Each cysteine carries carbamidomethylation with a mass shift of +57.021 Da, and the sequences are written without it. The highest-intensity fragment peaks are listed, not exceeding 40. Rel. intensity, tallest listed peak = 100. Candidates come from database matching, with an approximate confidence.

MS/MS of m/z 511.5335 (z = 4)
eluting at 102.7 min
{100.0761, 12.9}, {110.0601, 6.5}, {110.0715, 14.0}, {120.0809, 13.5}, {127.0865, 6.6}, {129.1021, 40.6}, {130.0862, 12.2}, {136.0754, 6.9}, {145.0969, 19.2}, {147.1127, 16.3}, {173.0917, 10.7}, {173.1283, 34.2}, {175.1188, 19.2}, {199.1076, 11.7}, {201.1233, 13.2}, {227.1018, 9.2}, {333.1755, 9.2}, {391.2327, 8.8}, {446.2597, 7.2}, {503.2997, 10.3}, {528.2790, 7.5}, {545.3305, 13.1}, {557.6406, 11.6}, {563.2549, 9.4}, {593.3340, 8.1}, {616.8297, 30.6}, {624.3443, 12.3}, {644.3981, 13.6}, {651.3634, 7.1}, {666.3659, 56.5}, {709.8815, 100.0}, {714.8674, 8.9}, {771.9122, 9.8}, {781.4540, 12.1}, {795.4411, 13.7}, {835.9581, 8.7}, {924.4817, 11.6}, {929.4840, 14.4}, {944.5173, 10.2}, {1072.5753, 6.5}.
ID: ATSLKEDILQYHVVLGEK
How sure: 0.99
Competing matches: none in contention
Elemental formula: C92H151N23O29
Calculated mass: 2042.1048 Da
Mass error: +0.0 ppm
Backbone bonds with an ion: 12 of 17
Source protein: Stabilin-2 (Stab2, Q8R4U0)
Position in protein: 1199-1216
Explained peaks:
{100.0761, 12.9} "unknown", {110.0601, 6.5} "unknown", {110.0715, 14.0} "immonium H", {120.0809, 13.5} "unknown", {127.0865, 6.6} "unknown", {129.1021, 40.6} "y(1)-18", {130.0862, 12.2} "y(1)-17", {136.0754, 6.9} "immonium Y", {145.0969, 19.2} "a(2)", {147.1127, 16.3} "y(1)", {173.0917, 10.7} "b(2)", {173.1283, 34.2} "unknown", {175.1188, 19.2} "unknown", {199.1076, 11.7} "unknown", {201.1233, 13.2} "unknown", {227.1018, 9.2} "unknown", {333.1755, 9.2} "y(3)", {391.2327, 8.8} "y(7)^2", {446.2597, 7.2} "y(4)", {503.2997, 10.3} "unknown", {528.2790, 7.5} "y(9)-17^2", {545.3305, 13.1} "y(5)", {557.6406, 11.6} "y(14)^3", {563.2549, 9.4} "unknown", {593.3340, 8.1} "y(10)^2", {616.8297, 30.6} "unknown", {624.3443, 12.3} "y(16)^3", {644.3981, 13.6} "y(6)", {651.3634, 7.1} "unknown", {666.3659, 56.5} "unknown", {709.8815, 100.0} "unknown", {714.8674, 8.9} "unknown", {771.9122, 9.8} "y(13)^2", {781.4540, 12.1} "y(7)", {795.4411, 13.7} "unknown", {835.9581, 8.7} "y(14)^2", {924.4817, 11.6} "unknown", {929.4840, 14.4} "unknown", {944.5173, 10.2} "y(8)", {1072.5753, 6.5} "y(9)".

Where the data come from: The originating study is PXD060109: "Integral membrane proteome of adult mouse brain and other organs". The origin of the sample is Mus musculus. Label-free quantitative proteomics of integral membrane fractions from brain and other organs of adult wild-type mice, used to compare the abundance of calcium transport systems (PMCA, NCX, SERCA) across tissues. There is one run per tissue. Conditions of this sample: genotype: wild type; material: spleen; extract: integral membrane fraction (carbonate-extracted); time: adult. Enzyme used for proteolysis: trypsin.